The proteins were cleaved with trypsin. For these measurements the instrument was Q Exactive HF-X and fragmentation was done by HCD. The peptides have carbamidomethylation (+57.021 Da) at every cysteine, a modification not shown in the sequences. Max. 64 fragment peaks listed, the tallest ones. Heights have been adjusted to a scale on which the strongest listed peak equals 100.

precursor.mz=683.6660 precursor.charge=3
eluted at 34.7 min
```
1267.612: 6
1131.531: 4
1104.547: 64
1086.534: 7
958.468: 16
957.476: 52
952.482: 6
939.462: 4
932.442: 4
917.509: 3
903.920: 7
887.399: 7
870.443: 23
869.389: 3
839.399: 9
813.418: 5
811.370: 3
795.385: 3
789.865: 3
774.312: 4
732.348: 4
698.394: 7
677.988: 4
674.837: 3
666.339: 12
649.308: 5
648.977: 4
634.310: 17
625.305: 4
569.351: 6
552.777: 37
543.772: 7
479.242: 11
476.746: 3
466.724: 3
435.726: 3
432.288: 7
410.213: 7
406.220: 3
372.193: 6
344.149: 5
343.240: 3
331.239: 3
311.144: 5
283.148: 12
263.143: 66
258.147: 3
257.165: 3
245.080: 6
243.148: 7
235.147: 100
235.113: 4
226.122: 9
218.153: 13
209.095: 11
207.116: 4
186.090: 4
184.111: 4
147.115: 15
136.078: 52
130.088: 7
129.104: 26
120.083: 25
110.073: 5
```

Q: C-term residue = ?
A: Lysine, written K.

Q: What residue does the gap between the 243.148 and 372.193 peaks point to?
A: Difference 129.045, in line with glutamate (E) (residue mass 129.043).

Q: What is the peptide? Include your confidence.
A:
- NKEVDANFAQHEPYMQK (99%)

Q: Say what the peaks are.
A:
mz,ion
110.073,Imm-H
120.083,Imm-F
129.104,y1-H2O
130.088,y1-NH3
136.078,Imm-Y
147.115,y1
226.122,b2-NH3
243.148,b2
257.165,y2-H2O
258.147,y2-NH3
344.149,internal EVD
372.193,b3
406.220,y3
466.724,y7²⁺
649.308,y5-NH3
666.339,y5
677.988,prec-NH3³⁺
732.348,y12²⁺
789.865,y13²⁺
795.385,y6
839.399,y14²⁺
903.920,y15²⁺
932.442,y7
1131.531,y9